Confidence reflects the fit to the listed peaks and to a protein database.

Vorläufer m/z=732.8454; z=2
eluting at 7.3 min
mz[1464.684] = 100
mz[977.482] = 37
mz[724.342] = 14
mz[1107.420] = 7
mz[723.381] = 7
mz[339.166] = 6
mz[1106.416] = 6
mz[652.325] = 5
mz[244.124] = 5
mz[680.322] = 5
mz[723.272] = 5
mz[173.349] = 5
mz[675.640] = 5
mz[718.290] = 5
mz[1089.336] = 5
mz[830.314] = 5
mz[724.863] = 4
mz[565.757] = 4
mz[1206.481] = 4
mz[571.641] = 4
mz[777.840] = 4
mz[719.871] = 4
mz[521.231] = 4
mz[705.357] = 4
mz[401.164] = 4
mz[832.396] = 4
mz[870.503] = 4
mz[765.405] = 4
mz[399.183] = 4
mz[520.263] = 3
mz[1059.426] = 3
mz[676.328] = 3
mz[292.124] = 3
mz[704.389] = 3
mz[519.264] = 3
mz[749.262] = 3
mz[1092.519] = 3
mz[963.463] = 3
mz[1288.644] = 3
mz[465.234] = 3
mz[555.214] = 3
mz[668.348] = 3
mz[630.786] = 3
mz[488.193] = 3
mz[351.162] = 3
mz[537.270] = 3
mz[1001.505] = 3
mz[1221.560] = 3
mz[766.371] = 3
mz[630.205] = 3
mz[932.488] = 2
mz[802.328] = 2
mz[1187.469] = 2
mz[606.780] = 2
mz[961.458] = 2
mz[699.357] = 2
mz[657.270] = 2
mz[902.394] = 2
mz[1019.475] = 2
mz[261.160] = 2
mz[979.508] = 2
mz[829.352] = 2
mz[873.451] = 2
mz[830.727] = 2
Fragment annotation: y6 (765.405), y8 (977.482), y10 (1221.560), b2 (244.124), b4 (488.193), b9 (1106.416), b10-H2O (1187.469), b9 M+1 (1107.420)
Peptide call: DKEDPDEYNVLK (90%)
Calculated mass: 1463.6780 Da; Bond coverage: 4 of 11; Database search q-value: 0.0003; From protein: Uncharacterized protein (PBK173_000451600, A0A0Z0AP79); Location: 335-346; Protein's organism: Plasmodium berghei

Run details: The protease here was trypsin.